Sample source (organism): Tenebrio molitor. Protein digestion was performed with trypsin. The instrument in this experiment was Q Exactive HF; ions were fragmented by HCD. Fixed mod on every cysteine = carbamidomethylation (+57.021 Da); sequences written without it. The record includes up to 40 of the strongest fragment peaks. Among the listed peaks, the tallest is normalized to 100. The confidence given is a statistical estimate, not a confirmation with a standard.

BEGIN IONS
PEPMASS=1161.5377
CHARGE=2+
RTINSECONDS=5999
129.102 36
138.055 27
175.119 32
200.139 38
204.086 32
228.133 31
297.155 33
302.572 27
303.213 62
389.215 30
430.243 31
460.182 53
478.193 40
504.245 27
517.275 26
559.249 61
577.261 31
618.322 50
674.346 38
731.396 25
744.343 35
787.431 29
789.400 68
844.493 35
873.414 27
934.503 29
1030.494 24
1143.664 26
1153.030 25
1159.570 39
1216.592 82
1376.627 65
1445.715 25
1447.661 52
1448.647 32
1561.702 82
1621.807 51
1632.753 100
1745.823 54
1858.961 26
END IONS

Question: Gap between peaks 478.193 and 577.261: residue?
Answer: Peak-to-peak difference 99.068; matches valine (V), residue mass 99.068.

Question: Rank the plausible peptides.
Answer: DFGGTVLANACGPCIGQWDRK
Estimated confidence: secure, 99%
Other candidates: none

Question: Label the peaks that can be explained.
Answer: [(303.21, "y(2) +RK"), (789.40, "y(6)"), (1159.57, "y(9) +PCI"), (1216.59, "y(10) +G"), (1376.63, "y(11) +C"), (1447.66, "y(12) +A"), (1561.70, "y(13) +N"), (1632.75, "y(14) +A"), (1745.82, "y(15) +L"), (873.41, "y(15)^2"), (1030.49, "y(19)^2"), (478.19, "b(5)"), (577.26, "b(6) +V"), (129.10, "y(1)-H2O"), (460.18, "b(5)-H2O"), (559.25, "b(6)-H2O"), (1153.03, "parent-NH3^2")]

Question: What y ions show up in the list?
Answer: y2, y6, y9, y10, y11, y12, y13, y14, y15 and y19.

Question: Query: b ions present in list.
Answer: b5 and b6.